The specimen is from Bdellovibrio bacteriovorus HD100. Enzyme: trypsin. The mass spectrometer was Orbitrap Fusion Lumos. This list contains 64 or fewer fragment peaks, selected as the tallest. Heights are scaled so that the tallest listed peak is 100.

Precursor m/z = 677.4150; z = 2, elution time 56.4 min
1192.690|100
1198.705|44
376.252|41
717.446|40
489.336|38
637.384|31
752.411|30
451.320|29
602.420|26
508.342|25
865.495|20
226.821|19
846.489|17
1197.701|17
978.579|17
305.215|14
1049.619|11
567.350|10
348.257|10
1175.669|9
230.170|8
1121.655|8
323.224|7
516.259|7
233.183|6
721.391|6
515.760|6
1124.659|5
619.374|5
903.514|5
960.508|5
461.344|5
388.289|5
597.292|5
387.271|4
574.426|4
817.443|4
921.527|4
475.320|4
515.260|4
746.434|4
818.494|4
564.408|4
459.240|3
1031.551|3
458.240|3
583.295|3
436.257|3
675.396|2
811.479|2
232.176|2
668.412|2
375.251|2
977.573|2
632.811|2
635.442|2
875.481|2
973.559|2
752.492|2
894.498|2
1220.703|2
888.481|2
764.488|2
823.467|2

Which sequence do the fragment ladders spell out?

Precursor m/z 677.4150, charge 2+, neutral mass 1352.815 Da.

The y ladder begins at 19.018 (water plus a proton) and is read from the C-terminus:
y1 451.320: +432.302 = K(+304.21)
y2 508.342: +57.022 = G
y3 637.384: +129.042 = E
y4 752.411: +115.027 = D
y5 865.495: +113.084 = L/I
y6 978.579: +113.084 = L/I
From the last y ion to the intact peptide (MH+): 375.24 = A with the terminal +304.21

b fragments, read from the N-terminus, starting with one proton (1.007):
b1 376.252: +375.245 = A with the terminal +304.21
b2 489.336: +113.084 = L/I
b3 602.420: +113.084 = L/I
b4 717.446: +115.026 = D
b5 846.489: +129.043 = E
b6 903.514: +57.025 = G
From: last b ion; to: whole peptide (MH+ - H2O); difference: 432.30 = K(+304.21)

Assigned peptide (tmtpro)-ALIDEGK(tmtpro), theoretical mass 1352.816 Da. Caveat: nothing in these steps tells L from I.

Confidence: almost certain
Peak annotations: 376.252 b1; 717.446 b4; 489.336 b2; 637.384 y3; 752.411 y4; 451.320 y1; 602.420 b3; 508.342 y2; 865.495 y5; 846.489 b5; 978.579 y6; 305.215 cleaved tag; 348.257 a1; 619.374 y3-18; 903.514 b6; 461.344 a2; 574.426 a3; 818.494 a5; 668.412 prec-18(2+)